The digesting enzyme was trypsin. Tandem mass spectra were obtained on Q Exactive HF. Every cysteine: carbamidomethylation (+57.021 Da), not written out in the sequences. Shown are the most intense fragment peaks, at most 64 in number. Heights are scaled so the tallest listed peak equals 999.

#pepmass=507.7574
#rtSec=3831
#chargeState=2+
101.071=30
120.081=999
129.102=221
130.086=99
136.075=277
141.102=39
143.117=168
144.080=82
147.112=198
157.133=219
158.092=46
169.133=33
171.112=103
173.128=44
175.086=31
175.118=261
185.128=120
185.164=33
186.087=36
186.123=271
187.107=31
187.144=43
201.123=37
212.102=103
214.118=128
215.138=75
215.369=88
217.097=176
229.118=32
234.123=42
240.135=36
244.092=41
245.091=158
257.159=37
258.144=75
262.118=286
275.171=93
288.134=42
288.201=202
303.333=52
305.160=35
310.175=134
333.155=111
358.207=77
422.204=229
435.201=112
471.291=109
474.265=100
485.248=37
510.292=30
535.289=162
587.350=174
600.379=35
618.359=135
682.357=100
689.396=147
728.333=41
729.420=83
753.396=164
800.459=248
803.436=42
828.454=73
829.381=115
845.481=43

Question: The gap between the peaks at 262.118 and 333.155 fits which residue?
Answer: The gap equals 71.037 and corresponds to alanine (A), which has a residue mass of 71.037.

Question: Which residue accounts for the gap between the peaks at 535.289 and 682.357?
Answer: The gap is 147.068, which matches phenylalanine (F), residue mass 147.068.

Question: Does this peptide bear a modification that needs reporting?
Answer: Yes. To be listed: oxidation on M6.

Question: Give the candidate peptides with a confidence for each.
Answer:
1) FNAFIM[+15.9949]QK, probability 99%

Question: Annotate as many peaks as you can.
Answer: imm. Q at 101.07, imm. F at 120.08, y1-18 at 129.10, y1-17 at 130.09, y1 at 147.11, a2 at 234.12, b2-17 at 245.09, y2-18 at 257.16, y2-17 at 258.14, b2 at 262.12, y2 at 275.17, a3 at 305.16, b3 at 333.16, y3-64 at 358.21, y3 at 422.20, y4-64 at 471.29, y4 at 535.29, y5-64 at 618.36, y5 at 682.36, y6-64 at 689.40, y6 at 753.40, y7-64 at 803.44

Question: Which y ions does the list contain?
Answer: y1, y2, y3, y4, y5 and y6.